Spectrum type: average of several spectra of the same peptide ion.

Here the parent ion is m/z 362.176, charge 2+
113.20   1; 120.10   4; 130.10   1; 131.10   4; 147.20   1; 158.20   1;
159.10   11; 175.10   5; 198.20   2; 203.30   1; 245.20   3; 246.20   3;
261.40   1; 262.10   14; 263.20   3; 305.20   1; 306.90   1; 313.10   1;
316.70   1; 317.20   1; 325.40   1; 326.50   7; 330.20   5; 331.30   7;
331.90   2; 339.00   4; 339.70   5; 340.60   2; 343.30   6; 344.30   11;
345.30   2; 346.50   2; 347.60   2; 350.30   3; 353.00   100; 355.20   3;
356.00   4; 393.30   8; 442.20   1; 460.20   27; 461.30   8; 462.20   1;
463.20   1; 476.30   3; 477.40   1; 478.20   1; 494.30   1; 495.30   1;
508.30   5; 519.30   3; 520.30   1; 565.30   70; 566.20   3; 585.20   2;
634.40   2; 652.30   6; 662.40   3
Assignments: 131.10 is a2, 159.10 is b2, 175.10 is y1, 246.20 is y2, 331.30 is b4, 353.00 is prec-18^2+, 393.30 is y3, 460.20 is b5-18, 461.30 is b5-18 isotope, 565.30 is y5, 566.20 is y5 isotope, 652.30 is y6
Putative peptide: ASTAM(+15.99)AR (0.95)
Elemental formula: C27H50N10O11S | Calculated monoisotopic mass: 722.3381 Da | Matched intensity: 68% | Species: Schizosaccharomyces pombe | Residues whose order the peaks leave open: T3-A4

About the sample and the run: Sample organism: Schizosaccharomyces pombe. Acquired with CID fragmentation. Fragments were measured at unit resolution, so match them within 0.5 m/z.